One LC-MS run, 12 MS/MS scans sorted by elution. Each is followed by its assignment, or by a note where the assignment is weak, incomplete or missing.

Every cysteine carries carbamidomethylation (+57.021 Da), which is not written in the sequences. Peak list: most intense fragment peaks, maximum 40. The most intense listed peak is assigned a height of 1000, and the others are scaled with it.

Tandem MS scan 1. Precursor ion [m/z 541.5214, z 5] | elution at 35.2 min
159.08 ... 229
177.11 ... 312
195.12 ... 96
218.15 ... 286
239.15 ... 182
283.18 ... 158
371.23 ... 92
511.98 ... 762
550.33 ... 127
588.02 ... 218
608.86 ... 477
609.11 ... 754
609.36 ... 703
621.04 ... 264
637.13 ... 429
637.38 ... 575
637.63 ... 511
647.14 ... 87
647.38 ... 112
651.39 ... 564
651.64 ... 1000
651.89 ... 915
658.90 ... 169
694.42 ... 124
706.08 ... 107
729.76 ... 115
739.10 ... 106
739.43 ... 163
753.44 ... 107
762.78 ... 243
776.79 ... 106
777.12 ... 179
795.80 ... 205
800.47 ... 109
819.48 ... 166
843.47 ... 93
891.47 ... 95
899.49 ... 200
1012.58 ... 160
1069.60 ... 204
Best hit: TGLTNRTVVIDGRGHLLGRLASVVAK (60%)
Assigned peaks: y15^3+ (511.98), y2 (218.15), y18^3+ (621.04), b2 (159.08), y17^3+ (588.02), y16^3+ (550.33), b8 (843.47)

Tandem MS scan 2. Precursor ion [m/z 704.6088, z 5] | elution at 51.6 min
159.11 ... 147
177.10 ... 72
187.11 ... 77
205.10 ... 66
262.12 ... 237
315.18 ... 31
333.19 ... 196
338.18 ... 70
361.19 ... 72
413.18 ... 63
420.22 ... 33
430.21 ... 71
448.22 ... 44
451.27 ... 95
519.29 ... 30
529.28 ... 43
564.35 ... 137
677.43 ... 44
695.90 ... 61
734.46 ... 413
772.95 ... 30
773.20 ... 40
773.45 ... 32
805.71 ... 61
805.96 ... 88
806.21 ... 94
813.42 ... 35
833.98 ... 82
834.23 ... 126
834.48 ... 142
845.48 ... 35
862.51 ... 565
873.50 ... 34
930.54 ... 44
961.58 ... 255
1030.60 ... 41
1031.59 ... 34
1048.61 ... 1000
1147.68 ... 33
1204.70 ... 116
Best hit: SVIMTAKAVGVELNKKLLNLQAGEHLKPEFLK (60%)
Assigned peaks: a2 (159.11), b9^2+ (451.27), b2 (187.11), y23^3+ (873.50)
Likely interfering peptide: GFGVSVQGIIIYR, charge 2, m/z 704.90; its peaks: b2 (205.10), b3 (262.12), y2 (338.18), b4 (361.19), b5 (448.22), y4 (564.35), y5 (677.43), y6 (734.46), y7 (862.51), y8 (961.58), y9 (1048.61), y10 (1147.68), y11 (1204.70)

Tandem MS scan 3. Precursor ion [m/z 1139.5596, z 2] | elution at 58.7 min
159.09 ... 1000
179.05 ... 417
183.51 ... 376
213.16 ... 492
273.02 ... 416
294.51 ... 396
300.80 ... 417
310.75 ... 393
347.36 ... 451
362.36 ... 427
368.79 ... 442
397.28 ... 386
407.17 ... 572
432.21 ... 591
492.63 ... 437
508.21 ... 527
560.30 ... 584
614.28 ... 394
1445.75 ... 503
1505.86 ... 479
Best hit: unknown

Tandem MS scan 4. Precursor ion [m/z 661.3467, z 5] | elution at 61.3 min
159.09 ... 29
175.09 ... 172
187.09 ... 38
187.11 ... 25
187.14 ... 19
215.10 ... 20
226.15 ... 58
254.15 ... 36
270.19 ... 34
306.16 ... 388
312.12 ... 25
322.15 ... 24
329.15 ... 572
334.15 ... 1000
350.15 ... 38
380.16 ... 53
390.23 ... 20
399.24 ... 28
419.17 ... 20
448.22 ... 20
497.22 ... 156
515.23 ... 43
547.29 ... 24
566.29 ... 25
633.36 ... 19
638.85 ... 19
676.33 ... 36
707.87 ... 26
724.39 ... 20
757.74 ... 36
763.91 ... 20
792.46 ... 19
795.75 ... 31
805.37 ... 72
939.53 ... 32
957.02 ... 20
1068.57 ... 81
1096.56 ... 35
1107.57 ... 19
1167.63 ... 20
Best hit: KFGDVEEIDVVCSKAVLAFVTFKQSDAATK (90%)
Calculated mass: 3301.6904 Da; Order taken from the database: K1-D4, D9-V10, V11-V16, L17-V20, T21-D26, A27-K30
Assigned peaks: b7 (805.37), b6 (676.33), y10 (1096.56), y22^3+ (795.75), y4-NH3^2+ (187.11), b5 (547.29), y20^3+ (724.39), y14^2+ (763.91), b4 (448.22), y4 (390.23)

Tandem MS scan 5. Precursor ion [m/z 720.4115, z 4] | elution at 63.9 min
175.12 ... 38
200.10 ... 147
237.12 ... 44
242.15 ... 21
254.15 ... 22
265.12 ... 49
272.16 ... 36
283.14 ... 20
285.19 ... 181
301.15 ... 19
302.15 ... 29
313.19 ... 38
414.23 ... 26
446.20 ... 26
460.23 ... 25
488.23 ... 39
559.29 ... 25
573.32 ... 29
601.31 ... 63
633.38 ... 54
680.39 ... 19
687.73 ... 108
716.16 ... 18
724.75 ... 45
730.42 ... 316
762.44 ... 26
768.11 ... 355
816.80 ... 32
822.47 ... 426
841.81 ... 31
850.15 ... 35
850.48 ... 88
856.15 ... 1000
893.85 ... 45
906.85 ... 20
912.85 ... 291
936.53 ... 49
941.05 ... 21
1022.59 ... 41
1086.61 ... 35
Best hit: AAGITYIQYSNIAARILRESLKTGLR (90%)
Calculated mass: 2877.6189 Da; Order taken from the database: S10-L25
Assigned peaks: y22^3+ (856.15), y21^3+ (822.47), y20^3+ (768.11), y19^3+ (730.42), y24^3+ (912.85), a4 (285.19), b3 (200.10), y18^3+ (687.73), y17^3+ (633.38), y25^3+ (936.53), internal TY (265.12), y23^3+ (893.85), internal TY-CO (237.12), y18-NH3^2+ (1022.59), b4 (313.19), y1 (175.12), internal GIT (272.16), y19-NH3^2+ (1086.61), b5 (414.23), b6-H2O (559.29), internal GIT-H2O (254.15), y17-NH3^2+ (941.05), internal IQ (242.15), prec-NH3^4+ (716.16)

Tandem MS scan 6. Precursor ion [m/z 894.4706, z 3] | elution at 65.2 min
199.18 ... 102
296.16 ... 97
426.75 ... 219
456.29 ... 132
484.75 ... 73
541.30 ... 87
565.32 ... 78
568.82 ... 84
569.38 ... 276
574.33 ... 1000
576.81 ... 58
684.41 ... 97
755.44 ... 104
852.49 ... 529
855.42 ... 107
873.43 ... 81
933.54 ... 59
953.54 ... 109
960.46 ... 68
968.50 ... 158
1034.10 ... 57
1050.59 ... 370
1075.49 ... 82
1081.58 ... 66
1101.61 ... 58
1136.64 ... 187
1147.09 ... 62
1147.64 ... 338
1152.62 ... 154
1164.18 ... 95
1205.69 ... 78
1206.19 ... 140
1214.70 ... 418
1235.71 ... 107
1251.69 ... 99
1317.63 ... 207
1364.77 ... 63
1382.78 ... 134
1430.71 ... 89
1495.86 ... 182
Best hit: MRYVAAYLLAVLGGKDSPANSDLEK (90%)
Calculated mass: 2680.3894 Da; Order taken from the database: M1-Y7, G13-K15, P18-D22, L23-K25
Assigned peaks: y13 (1317.63), b8 (968.50), b10 (1152.62), b7 (855.42), b11 (1251.69), y14 (1430.71), b9^2+ (541.30), y10 (1075.49), y8 (873.43), b8^2+ (484.75), y9 (960.46), b9 (1081.58), b12 (1364.77), b22^2+ (1147.09), b10^2+ (576.81)
Likely interfering peptide: LLTQARPQLDVFLKYAKVELTPPTPADIPAIR, charge 4, m/z 894.52; its peaks: y4 (456.29), y5 (569.38), y6 (684.41), y7 (755.44), y8 (852.49), y9 (953.54), y10 (1050.59), b10 (1136.64), y11 (1147.64), b11 (1235.71), b12 (1382.78), b13 (1495.86)

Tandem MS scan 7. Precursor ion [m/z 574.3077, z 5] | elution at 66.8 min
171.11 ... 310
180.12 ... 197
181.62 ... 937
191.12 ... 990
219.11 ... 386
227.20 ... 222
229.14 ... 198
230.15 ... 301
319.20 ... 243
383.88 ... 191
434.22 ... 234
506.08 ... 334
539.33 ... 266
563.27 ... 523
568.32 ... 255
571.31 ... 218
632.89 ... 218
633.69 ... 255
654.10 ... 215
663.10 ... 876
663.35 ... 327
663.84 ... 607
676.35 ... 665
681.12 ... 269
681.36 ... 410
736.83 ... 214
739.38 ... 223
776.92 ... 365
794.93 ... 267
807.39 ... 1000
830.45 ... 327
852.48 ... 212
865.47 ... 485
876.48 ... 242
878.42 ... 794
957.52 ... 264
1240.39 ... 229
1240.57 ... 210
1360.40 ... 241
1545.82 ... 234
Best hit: FASTRVGQFVIERADKALAMIEDTAK (90%)
Calculated mass: 2866.5011 Da; Order taken from the database: F1-A2, S3-L18, T24-K26
Assigned peaks: y7 (807.39), a2 (191.12), y8 (878.42), y6 (676.35), y5 (563.27), b2 (219.11), y3 (319.20), y4 (434.22), b14-NH3 (1545.82)

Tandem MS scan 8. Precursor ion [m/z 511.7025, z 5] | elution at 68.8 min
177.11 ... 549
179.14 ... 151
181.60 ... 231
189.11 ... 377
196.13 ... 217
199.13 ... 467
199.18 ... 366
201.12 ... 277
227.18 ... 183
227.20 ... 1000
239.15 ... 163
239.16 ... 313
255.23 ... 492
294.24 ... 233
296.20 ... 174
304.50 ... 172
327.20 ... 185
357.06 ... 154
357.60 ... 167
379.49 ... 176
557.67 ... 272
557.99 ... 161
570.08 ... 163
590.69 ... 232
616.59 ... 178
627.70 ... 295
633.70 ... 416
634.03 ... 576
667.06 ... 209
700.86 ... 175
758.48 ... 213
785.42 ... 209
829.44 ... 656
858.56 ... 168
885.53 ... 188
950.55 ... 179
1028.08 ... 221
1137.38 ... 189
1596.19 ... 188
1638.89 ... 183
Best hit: ILSSVGVEVDAERLTKVIKELAGK (90%)
Calculated mass: 2553.4742 Da; Order taken from the database: S3-V7, D10-V17, I18-K24
Assigned peaks: y17^3+ isotope (634.03), y17^3+ (633.70), a2 (199.18), y15^3+ (557.67), y16^3+ (590.69), y7 (758.48), y16^2+ (885.53), b2 (227.18), b3-H2O (296.20)

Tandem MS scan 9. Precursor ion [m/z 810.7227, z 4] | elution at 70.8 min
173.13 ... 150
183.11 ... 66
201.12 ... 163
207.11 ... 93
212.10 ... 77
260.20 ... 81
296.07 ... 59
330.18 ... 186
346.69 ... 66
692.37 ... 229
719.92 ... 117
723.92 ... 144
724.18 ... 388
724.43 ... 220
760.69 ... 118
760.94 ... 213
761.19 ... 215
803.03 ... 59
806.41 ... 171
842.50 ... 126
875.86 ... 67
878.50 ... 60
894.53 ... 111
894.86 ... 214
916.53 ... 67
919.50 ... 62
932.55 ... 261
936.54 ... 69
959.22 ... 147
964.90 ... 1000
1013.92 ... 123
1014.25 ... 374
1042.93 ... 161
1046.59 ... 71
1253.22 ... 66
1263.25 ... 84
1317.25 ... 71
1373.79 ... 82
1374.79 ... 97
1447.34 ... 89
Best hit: LSFPNGVYWELLSERRLKILPVLQQLK (90%)
Calculated mass: 3238.8594 Da; Order taken from the database: G6-V7, Y8-E14, R15-Q25, L26-K27
Assigned peaks: y24^3+ (964.90), y24^4+ isotope (724.18), y25^3+ isotope (1014.25), y23^3+ (932.55), y24^4+ 2nd isotope (724.43), y25^4+ 2nd isotope (761.19), y22^3+ isotope (894.86), y25^4+ isotope (760.94), b3-H2O (330.18), b2 (201.12), y26^3+ (1042.93), a2 (173.13), y24^4+ (723.92), y20^3+ (842.50), y25^3+ (1013.92), y25^4+ (760.69), y22^3+ (894.53), y20^2+ (1263.25), y2 (260.20), internal PN (212.10), b2-H2O (183.11), y13^2+ (803.03)

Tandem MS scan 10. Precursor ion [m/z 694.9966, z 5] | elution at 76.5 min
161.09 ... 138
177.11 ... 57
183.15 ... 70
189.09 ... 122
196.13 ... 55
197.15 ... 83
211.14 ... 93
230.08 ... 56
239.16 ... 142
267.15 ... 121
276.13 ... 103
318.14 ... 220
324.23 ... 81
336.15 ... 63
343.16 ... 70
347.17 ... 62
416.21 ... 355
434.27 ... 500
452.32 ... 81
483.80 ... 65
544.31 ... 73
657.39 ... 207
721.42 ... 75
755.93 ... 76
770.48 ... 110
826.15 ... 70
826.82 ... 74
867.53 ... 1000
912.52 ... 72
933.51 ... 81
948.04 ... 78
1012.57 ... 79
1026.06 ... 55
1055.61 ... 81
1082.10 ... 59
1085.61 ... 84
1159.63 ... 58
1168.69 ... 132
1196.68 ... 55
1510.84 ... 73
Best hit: TSFFQALSIPTKISKGTIEIINDVPILKPGDK (90%)
Calculated mass: 3469.9436 Da; Order taken from the database: T1-S2, F4-I9, P10-I20, I21-D23, P29-K32
Assigned peaks: y8 (867.53), y8^2+ (434.27), y4 (416.21), b3-H2O (318.14), y6 (657.39), a2 (161.09), b2 (189.09), y7 (770.48), internal FQ (276.13), internal IP (211.14), internal PIL (324.23), internal PILK (452.32), y5 (544.31), internal IP-CO (183.15), internal IND (343.16), y23^3+ (826.15), y9^2+ (483.80), b3 (336.15), internal FQA (347.17), b20^2+ (1082.10), internal ND (230.08)

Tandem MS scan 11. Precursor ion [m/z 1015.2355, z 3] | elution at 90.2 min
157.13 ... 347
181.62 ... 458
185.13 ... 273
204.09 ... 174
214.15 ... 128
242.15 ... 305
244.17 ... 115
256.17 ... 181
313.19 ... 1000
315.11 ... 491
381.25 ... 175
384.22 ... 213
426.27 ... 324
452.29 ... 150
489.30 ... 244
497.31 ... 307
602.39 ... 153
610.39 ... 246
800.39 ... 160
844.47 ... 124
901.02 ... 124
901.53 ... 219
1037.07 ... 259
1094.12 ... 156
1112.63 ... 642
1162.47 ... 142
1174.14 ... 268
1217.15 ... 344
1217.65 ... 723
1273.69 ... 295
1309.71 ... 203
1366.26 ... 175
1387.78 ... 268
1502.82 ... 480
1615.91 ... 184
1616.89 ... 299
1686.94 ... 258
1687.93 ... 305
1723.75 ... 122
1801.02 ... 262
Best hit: AIQLAISCLSSVLAIDFKPNGIEIGVVSK isolated at M+1 (90%)
Calculated mass: 3041.6835 Da; Order taken from the database: A1-I2, S7-L9, S10-L13, F17-K18, P19-N20, G21-E23, G25-K29
Assigned peaks: b3 (313.19), y23^2+ isotope (1217.65), y11 (1112.63), y14 (1502.82), a2 (157.13), y23^2+ (1217.15), b4 (426.27), b5 (497.31), internal IQ (242.15), y16 isotope (1687.93), y24^2+ (1273.69), b2 (185.13), y13 (1387.78), y20^2+ (1037.07), y16 (1686.94), b6 (610.39), y5 (489.30), y9 (901.53), y15 (1615.91), internal GVV (256.17), y6 (602.39), internal IQ-CO (214.15)

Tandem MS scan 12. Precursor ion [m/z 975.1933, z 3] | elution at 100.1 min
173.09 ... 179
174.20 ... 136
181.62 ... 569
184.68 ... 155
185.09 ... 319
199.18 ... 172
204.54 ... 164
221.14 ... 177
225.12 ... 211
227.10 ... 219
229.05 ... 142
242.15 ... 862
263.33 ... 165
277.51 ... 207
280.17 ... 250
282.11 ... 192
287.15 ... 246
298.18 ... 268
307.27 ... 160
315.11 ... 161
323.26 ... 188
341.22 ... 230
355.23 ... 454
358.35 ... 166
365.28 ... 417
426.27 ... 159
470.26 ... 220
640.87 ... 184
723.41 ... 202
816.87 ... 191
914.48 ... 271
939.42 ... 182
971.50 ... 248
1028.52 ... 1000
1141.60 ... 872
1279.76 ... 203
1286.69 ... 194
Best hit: IQLIENLLDKVNEM[Oxidation]IIGGGMAFTFLK (90%)
Calculated mass: 2922.5599 Da; Order taken from the database: I1-Q2, I4-V11, N12-I15, G19-K26
Assigned peaks: y10 (1028.52), y11 (1141.60), b2 (242.15), b3 (355.23), y8 (914.48), y9 (971.50), internal NLL (341.22), internal LIEN (470.26), b2-NH3 (225.12), b11 (1279.76)

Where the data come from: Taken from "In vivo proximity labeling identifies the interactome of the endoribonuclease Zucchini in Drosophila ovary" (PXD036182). The biological material was derived from Drosophila melanogaster. The sample: material: ovary; extract: streptavidin-enriched biotinylated peptides. Enzyme: trypsin. MS/MS on Orbitrap Eclipse, fragmentation by HCD.